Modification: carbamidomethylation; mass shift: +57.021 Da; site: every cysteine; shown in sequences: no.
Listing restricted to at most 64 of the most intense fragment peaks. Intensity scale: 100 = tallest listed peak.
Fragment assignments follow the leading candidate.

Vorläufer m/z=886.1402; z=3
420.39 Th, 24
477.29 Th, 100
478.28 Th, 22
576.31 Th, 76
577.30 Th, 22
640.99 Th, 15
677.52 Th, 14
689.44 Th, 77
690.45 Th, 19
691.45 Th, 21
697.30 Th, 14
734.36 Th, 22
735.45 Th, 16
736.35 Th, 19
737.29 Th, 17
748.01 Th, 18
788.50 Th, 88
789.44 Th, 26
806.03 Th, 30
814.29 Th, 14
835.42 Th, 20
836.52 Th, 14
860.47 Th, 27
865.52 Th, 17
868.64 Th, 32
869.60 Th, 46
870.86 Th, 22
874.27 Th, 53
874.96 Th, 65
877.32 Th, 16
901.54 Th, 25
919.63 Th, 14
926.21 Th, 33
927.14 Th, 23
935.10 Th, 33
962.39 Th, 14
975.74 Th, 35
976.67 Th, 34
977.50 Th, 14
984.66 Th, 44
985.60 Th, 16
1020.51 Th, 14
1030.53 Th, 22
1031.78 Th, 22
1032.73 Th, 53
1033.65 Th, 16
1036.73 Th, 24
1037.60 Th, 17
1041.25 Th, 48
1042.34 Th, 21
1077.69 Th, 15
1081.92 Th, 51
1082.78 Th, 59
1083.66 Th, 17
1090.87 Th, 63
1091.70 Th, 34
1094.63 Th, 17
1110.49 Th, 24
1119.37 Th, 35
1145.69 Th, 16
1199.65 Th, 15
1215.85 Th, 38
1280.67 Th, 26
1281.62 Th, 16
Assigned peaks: 420.39 -> y4 | 477.29 -> y5 | 478.28 -> y5 isotope | 576.31 -> y6 | 577.30 -> y6 isotope | 689.44 -> y7 | 690.45 -> y7 isotope | 788.50 -> y8 | 789.44 -> y8 isotope | 814.29 -> b14^2+ or y15-H2O^2+ | 901.54 -> y9 | 935.10 -> b16^2+ | 984.66 -> b17^2+ | 1030.53 -> y10 | 1036.73 -> y19^2+ | 1041.25 -> b18^2+ | 1090.87 -> b19^2+ | 1119.37 -> b20^2+ | 1145.69 -> y11
Candidate peptides: {"QVLEDADLKKEEIDEIVLVGGSTR": 0.90}
Mods: none | Calculated mass: 2655.3967 Da | Intensity explained: 41% | Observed mass: 2655.399 Da

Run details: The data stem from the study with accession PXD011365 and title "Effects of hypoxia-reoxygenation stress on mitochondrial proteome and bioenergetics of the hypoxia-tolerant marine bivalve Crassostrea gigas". The biological source of the sample is Magallana gigas. The protease here was trypsin. Fragment m/z values are accurate only to about 0.5.